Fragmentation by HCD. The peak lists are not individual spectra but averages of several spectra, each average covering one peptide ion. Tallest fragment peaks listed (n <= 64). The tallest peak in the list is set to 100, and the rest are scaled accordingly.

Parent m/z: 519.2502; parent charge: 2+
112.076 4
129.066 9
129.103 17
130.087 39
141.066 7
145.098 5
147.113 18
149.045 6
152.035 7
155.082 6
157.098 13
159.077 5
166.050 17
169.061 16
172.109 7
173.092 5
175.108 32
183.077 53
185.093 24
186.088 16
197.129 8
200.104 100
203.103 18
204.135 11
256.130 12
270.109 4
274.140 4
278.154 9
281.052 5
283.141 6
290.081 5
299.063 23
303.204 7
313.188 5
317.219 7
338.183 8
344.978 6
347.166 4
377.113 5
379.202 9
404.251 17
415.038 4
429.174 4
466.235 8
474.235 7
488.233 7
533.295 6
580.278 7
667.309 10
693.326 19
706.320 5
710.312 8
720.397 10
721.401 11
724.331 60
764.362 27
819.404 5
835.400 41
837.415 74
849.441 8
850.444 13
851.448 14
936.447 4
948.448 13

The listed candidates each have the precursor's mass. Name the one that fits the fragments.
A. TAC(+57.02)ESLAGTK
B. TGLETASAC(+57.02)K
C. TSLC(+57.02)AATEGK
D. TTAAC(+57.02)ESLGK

Result: D, TTAAC(+57.02)ESLGK.

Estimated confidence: 99%
What each peak is:
129.103: y1-H2O
130.087: y1-NH3
147.113: y1
175.108: a2
185.093: b2-H2O
203.103: b2
204.135: y2
256.130: b3-H2O
274.140: b3
317.219: y3
347.166: y6^2
377.113: int. C(+57.02)ES
404.251: y4
533.295: y5
693.326: y6
764.362: y7
835.400: y8
936.447: y9